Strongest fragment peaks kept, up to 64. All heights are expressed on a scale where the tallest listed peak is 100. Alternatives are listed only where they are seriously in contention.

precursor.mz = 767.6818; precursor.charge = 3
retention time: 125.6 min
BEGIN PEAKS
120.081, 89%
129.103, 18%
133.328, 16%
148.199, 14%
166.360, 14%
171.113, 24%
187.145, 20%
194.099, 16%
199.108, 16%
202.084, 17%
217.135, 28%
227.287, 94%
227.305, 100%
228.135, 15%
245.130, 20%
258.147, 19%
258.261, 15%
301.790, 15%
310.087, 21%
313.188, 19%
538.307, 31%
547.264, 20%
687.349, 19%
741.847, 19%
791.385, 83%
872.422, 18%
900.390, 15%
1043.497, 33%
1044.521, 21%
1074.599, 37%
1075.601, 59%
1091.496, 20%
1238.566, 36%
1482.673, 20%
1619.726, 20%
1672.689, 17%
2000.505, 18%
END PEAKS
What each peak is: 547.26 [y4], 791.39 [y6 +PF], 1091.50 [y9 +GDQ], 1238.57 [y10 +F], 1482.67 [y12 +PF], 741.85 [y12²⁺], 120.08 [imm F]
Plausible peptides:
#1 ASC(mmts)PTTIVPFFGDQPFWGER	probable, 90%
PTMs: methylthio (MMTS) blocking on C3; Chemical formula: C106H149N25O29S2; Intensity explained: 27%; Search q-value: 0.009; Precursor neutral mass: 2300.024 Da

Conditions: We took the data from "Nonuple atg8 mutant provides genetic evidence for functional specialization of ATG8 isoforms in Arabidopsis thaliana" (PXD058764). The sample comes from Arabidopsis thaliana. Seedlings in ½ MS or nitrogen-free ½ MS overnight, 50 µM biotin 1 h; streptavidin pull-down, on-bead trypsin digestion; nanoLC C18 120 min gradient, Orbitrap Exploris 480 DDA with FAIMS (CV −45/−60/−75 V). Recorded for this sample: strain: Col-0; material: seedlings, 7-day-old; extract: streptavidin pull-down of biotinylated proteins, on-bead trypsin digest. The protein sample was treated with trypsin for digestion. The measurements used Orbitrap Exploris 480 as the mass spectrometer and HCD for fragmentation.